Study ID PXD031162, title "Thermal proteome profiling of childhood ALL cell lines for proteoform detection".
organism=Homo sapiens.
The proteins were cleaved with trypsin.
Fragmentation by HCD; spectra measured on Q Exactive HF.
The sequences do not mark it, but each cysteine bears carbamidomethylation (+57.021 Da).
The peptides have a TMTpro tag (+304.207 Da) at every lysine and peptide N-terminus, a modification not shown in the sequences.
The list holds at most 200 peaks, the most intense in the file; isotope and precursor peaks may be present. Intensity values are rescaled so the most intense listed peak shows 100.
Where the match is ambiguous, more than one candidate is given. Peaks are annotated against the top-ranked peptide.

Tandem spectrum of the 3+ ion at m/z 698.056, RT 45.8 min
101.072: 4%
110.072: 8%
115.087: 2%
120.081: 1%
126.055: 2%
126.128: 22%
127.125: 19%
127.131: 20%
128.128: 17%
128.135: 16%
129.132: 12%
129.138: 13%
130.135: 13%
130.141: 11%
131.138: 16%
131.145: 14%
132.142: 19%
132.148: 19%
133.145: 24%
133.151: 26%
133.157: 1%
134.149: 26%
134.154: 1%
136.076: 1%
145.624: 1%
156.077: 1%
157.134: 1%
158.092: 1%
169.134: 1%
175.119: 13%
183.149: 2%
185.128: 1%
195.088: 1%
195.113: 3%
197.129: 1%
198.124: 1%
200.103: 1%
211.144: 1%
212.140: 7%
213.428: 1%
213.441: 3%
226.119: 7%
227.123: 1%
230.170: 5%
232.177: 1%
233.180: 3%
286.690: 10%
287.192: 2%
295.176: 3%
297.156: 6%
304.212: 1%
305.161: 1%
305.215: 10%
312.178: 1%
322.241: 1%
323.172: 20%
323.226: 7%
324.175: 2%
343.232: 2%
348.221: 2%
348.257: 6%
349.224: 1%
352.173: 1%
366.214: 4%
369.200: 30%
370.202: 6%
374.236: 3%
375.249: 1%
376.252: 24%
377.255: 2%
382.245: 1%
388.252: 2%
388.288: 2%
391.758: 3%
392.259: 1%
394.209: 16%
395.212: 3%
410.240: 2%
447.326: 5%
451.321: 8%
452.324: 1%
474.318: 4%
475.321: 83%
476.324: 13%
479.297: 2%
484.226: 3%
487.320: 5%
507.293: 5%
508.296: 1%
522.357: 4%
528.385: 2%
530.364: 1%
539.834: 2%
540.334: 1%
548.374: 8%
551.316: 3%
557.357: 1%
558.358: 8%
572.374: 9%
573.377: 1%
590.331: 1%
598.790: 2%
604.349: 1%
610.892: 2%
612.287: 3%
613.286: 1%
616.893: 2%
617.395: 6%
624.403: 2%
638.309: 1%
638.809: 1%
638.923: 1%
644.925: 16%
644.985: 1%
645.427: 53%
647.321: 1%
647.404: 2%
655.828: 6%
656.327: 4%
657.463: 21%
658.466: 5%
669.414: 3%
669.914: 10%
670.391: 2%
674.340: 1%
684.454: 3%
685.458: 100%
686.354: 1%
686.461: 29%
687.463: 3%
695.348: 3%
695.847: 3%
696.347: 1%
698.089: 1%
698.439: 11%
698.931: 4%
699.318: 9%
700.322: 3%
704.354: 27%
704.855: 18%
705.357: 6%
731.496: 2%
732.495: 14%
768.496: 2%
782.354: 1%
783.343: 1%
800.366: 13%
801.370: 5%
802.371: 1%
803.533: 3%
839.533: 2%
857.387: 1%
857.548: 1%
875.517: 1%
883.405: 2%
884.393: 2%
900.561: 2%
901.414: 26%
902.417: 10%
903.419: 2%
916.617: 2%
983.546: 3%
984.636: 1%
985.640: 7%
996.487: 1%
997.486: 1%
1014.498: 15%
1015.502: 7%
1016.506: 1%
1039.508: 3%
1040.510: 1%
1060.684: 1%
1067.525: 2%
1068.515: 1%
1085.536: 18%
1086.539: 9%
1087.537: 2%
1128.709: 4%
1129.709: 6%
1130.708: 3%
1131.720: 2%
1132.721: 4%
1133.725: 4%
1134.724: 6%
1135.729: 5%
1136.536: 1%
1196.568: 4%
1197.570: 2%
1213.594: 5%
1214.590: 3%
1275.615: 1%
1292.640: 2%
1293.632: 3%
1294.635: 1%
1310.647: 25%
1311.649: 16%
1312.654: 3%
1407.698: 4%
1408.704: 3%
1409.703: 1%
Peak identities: 101.072 [imm(Q)], 110.072 [imm(H)], 126.128 [reporter ion], 127.125 [reporter ion], 127.131 [reporter ion], 128.128 [reporter ion], 128.135 [reporter ion], 129.132 [reporter ion], 129.138 [reporter ion], 130.135 [reporter ion], 130.141 [reporter ion], 131.138 [reporter ion], 131.145 [reporter ion], 132.142 [reporter ion], 132.148 [reporter ion], 133.145 [reporter ion], 133.151 [reporter ion], 133.157 [reporter ion], 134.149 [reporter ion], 134.154 [reporter ion], 157.134 [int(AL-CO)], 158.092 [y1-NH3], 169.134 [int(VP-CO)], 175.119 [y1], 183.149 [int(PL-CO)], 185.128 [int(AL)], 195.088 [int(GH)], 195.113 [int(PP)], 197.129 [int(VP)], 198.124 [int(PQ-CO)], 200.103 [int(QA)], 211.144 [int(PL)], 226.119 [int(PQ)], 227.123 [int(PQ) iso1], 297.156 [int(PQA)], 305.215 [intact tag], 312.178 [y2], 323.172 [int(PPQ)], 324.175 [int(PPQ) iso1], 348.257 [a1], 352.173 [y3-NH3], 369.200 [y3], 370.202 [y3 iso1], 376.252 [b1], 377.255 [b1 iso1], 394.209 [int(PPQA)], 395.212 [int(PPQA) iso1], 410.240 [int(PQAL)], 447.326 [a2], 475.321 [b2], 476.324 [b2 iso1], 484.226 [y4], 507.293 [int(PPQAL)], 508.296 [int(PPQAL) iso1], 572.374 [b3], 573.377 [b3 iso1], 598.790 [y11-NH3 2+], 604.349 [int(PLPPQA)], 612.287 [y5], 613.286 [y5 iso1], 655.828 [y12 2+], 656.327 [y12 2+ iso1], 657.463 [a4], 658.466 [a4 iso1], 685.458 [b4], 686.461 [b4 iso1], 687.463 [b4 iso2], 695.348 [y13-H2O 2+], 695.847 [y13-H2O 2+ iso1], 696.347 [y13-H2O 2+ iso2], 704.354 [y13 2+], 704.855 [y13 2+ iso1], 705.357 [y13 2+ iso2], 782.354 [y7-H2O], 783.343 [y7-NH3], 800.366 [y7], 801.370 [y7 iso1], 802.371 [y7 iso2], 883.405 [y8-H2O], 884.393 [y8-NH3], 901.414 [y8], 902.417 [y8 iso1], 903.419 [y8 iso2], 996.487 [y9-H2O], 997.486 [y9-H2O iso1], 1014.498 [y9], 1015.502 [y9 iso1], 1016.506 [y9 iso2], 1067.525 [y10-H2O], 1068.515 [y10-NH3], 1085.536 [y10], 1086.539 [y10 iso1], 1087.537 [y10 iso2], 1196.568 [y11-NH3], 1197.570 [y11-NH3 iso1], 1213.594 [y11], 1214.590 [y11 iso1], 1292.640 [y12-H2O], 1293.632 [y12-NH3], 1294.635 [y12-NH3 iso1], 1310.647 [y12], 1311.649 [y12 iso1], 1312.654 [y12 iso2], 1407.698 [y13], 1408.704 [y13 iso1], 1409.703 [y13 iso2]
Match: AVPLPPQALTTSQDGHR
Confidence in the match: secure, 99%
Close rivals: -
Modified residues: only the fixed ones | Cleavages seen: 15 of 16 | Organism: Homo sapiens | Order not fixed by the main ion series: T11-S12